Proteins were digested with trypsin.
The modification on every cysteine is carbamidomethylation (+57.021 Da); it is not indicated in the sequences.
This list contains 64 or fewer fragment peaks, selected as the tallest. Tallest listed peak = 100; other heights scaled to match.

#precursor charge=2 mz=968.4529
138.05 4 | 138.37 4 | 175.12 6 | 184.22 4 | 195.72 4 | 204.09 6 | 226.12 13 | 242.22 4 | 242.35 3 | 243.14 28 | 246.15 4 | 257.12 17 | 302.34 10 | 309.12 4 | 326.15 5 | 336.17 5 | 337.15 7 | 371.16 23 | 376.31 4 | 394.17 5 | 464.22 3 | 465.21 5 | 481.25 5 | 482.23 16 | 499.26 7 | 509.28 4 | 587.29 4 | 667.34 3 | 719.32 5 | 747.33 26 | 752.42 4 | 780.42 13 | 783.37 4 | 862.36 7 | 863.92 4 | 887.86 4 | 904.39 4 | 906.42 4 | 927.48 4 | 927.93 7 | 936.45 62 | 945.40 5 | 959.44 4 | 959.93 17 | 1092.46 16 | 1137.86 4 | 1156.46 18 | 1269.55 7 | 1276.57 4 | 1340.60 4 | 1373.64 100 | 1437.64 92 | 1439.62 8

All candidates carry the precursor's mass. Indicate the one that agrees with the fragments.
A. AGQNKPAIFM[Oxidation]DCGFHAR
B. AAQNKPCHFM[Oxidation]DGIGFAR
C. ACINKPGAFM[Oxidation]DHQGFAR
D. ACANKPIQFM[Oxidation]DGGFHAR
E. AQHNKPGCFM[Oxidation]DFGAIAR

Pick A, AGQNKPAIFM[Oxidation]DCGFHAR. Compare the matched b and y ions: 15 for A, 2 for B, 3 for C, 3 for D and 2 for E.

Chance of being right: 0.99
Ion assignments: 175.12 -> y1 | 243.14 -> internal NK | 246.15 -> y2 | 257.12 -> b3 | 371.16 -> b4 | 481.25 -> b5-H2O | 482.23 -> b5-NH3 | 499.26 -> b5 | 587.29 -> y5 | 667.34 -> b7 | 719.32 -> y12 2+ | 747.33 -> y6 | 780.42 -> b8 | 783.37 -> y13 2+ | 862.36 -> y7 | 927.48 -> b9 | 936.45 -> precursor-CH4SO 2+ | 959.44 -> precursor-H2O 2+ | 959.93 -> precursor-NH3 2+ | 1092.46 -> y9-CH4SO | 1156.46 -> y9 | 1269.55 -> y10 | 1340.60 -> y11 | 1373.64 -> y12-CH4SO | 1437.64 -> y12